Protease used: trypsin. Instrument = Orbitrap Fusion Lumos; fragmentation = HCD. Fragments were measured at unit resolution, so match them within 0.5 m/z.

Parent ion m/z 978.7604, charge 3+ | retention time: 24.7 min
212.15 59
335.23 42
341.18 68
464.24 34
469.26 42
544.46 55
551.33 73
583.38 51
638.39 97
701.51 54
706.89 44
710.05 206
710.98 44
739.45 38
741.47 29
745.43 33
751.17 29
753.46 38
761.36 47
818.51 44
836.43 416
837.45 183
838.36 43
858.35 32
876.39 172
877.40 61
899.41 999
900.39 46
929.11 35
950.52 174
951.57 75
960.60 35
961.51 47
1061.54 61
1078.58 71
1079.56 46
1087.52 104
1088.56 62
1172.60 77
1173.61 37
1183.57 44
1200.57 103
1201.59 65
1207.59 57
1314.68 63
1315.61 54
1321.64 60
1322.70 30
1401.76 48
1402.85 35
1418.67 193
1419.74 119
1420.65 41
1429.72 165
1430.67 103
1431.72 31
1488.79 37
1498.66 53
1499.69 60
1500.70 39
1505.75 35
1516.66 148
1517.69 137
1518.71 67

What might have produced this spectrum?
1. MDEQTRDPNLNDSPNEQNPTSSESTK [very strong]

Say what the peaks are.
836.43 y8; 710.05 y13²⁺; 1418.67 y13; 837.45 y8+i; 950.52 y9; 876.39 b7; 1429.72 b12; 1516.66 b13; 1517.69 b13+i; 1419.74 y13+i; 1087.52 b9 or y20²⁺; 1430.67 b12+i; 1200.57 b10; 638.39 y6; 1172.60 a10; 951.57 y9+i; 551.33 y5; 1078.58 y10; 1201.59 b10+i; 1314.68 b11; 1061.54 y10-NH3; 877.40 b7+i; 1321.64 y12; 1499.69 b13-NH3; 1207.59 y11; 544.46 b9²⁺; 1315.61 b11+i; 1498.66 b13-H2O; 761.36 b6; 1079.56 y10+i; 818.51 y8-H2O; 335.23 y3; 1500.70 b13-NH3+i; 753.46 y14²⁺; 739.45 y7; 1505.75 y14; 464.24 y4; 1322.70 y12+i

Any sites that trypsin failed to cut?
1 found, after R6.